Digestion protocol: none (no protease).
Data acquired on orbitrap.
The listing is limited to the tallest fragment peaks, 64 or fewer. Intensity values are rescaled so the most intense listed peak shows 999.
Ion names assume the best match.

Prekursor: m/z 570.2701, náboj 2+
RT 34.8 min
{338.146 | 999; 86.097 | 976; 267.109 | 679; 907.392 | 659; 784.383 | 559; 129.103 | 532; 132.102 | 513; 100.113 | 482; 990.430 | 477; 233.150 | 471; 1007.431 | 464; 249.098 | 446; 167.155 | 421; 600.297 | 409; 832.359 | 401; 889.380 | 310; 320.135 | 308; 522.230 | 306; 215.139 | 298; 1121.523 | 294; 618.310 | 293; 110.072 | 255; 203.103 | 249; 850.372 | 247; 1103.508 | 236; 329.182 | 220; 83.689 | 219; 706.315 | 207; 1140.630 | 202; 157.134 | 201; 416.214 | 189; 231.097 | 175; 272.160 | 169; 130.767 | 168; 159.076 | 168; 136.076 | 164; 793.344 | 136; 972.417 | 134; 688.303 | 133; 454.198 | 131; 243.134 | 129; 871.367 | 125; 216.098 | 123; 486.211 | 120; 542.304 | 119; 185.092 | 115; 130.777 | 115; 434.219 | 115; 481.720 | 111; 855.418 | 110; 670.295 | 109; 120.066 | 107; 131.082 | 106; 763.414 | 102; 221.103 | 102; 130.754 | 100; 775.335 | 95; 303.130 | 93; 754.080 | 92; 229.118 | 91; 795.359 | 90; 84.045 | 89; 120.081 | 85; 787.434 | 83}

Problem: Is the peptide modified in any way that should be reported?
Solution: No, there is none to report.

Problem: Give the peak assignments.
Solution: y1 = 132.102, y2 = 233.150, y7 = 618.310, b2 = 267.109, b3 = 338.146, b5 = 522.230, b7 = 706.315, b8 = 793.344, b9 = 850.372, b10 = 907.392, b10²⁺ = 454.198, y2-H2O = 215.139, y3-H2O = 272.160, y4-H2O = 329.182, y5-H2O = 416.214, y7-H2O = 600.297, y9-H2O = 784.383, y10-H2O = 855.418, b2-H2O = 249.098, b3-H2O = 320.135, b7-H2O = 688.303, b8-H2O = 775.335, b9-H2O = 832.359, b10-H2O = 889.380, b11-H2O = 990.430, int. GT-CO = 131.082, int. GT = 159.076, int. PS = 185.092, int. GGT = 216.098, int. SGGT = 303.130, imm(E-H2O) = 84.045, imm(L/I) = 86.097, imm(H) = 110.072

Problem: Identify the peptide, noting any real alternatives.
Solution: EHAPSPSSGGTL
Certainty: near certain

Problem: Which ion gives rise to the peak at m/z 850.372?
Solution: m/z 850.372 represents b9, namely the first 9 residues (EHAPSPSSG), charge 1+.